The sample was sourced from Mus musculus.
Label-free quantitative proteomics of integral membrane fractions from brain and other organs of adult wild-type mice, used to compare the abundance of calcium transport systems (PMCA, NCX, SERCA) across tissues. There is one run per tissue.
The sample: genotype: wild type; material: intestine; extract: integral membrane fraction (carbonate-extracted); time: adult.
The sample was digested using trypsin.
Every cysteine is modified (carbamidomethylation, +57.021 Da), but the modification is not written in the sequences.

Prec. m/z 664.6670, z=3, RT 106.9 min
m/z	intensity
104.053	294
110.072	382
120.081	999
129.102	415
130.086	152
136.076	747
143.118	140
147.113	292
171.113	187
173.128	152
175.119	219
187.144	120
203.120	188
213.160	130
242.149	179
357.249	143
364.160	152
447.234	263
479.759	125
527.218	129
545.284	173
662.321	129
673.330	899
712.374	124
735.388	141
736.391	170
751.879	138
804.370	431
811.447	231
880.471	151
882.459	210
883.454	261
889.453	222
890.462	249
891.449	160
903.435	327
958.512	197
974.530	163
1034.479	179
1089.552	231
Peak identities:
ion	m/z
M immonium	104.053
H immonium	110.072
F immonium	120.081
y1-H2O	129.102
y1-NH3	130.086
Y immonium	136.076
y1	147.113
internal LV	213.160
internal PEH	364.160
y3	447.234
b8²⁺	479.759
b9²⁺	545.284
y5	673.330
b6	712.374
y6	804.370
b7	811.447
y7	903.435
b8	958.512
y8	1034.479
b9	1089.552
Interpretation: GKHFELVFMVMPEHYK [99%]
Modified residues: none
Matched intensity: 66%
Backbone bonds with an ion: 8 of 15
Neutral mass: 1990.979 Da